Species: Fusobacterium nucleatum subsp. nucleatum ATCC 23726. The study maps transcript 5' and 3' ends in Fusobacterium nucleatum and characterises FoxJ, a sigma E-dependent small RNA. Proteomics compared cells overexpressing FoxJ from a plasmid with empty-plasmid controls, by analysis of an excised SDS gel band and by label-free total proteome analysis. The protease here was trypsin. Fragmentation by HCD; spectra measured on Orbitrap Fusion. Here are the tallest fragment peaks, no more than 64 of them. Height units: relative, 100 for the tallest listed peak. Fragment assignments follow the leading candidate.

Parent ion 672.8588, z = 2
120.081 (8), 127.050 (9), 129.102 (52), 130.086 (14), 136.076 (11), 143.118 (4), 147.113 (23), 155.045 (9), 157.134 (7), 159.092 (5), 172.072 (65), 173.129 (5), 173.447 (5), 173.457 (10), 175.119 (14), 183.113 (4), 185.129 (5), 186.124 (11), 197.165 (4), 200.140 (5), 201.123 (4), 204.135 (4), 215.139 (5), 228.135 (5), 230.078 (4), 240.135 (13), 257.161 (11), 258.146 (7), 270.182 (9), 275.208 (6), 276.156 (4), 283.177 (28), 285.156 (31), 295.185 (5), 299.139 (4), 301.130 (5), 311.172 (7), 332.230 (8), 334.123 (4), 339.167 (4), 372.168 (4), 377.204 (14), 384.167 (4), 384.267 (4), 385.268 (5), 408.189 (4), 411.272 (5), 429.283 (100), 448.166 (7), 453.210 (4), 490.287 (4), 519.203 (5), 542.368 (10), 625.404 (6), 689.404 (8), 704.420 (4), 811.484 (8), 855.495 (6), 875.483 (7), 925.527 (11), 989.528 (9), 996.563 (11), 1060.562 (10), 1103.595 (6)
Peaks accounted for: 147.113 (y1 +K); 275.208 (y2 +K); 332.230 (y3 +G); 429.283 (y4 +P); 542.368 (y5 +I); 689.404 (y6 +M[+15.9949]); 875.483 (y7 +W); 989.528 (y8 +N); 1060.562 (y9 +A); 172.072 (b2 +GN); 285.156 (b3 +L); 129.102 (y1-H2O); 130.086 (y1-NH3); 411.272 (y4-H2O); 625.404 (y6-CH4SO); 811.484 (y7-CH4SO); 925.527 (y8-CH4SO); 996.563 (y9-CH4SO); 155.045 (b2-NH3); 339.167 (b4-NH3); 453.210 (b5-NH3); 257.161 (a3); 157.134 (internal LA-CO); 185.129 (internal LA); 186.124 (internal GK); 200.140 (internal NL-CO); 228.135 (internal NL); 283.177 (internal PGK); 301.130 (internal NW); 334.123 (internal WM[+15.9949]); 372.168 (internal ANW); 448.166 (internal NWM[+15.9949]); 519.203 (internal ANWM[+15.9949]); 159.092 (Imm-W)
Peptide call: GNLANWM[+15.9949]IPGKK (very high, 99%)
Molecular formula: C60H97N17O16S
Monoisotopic mass: 1343.7020 Da
Explained intensity: 73%
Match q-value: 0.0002
Taxon: Fusobacterium nucleatum
Neutral mass: 1343.703 Da
Further peaks fit a co-eluting peptide: KLDNGITLITEK [z=2] - 276.156 (y2); 377.204 (y3); 490.287 (y4); 704.420 (y6); 855.495 (b8); 1103.595 (y10)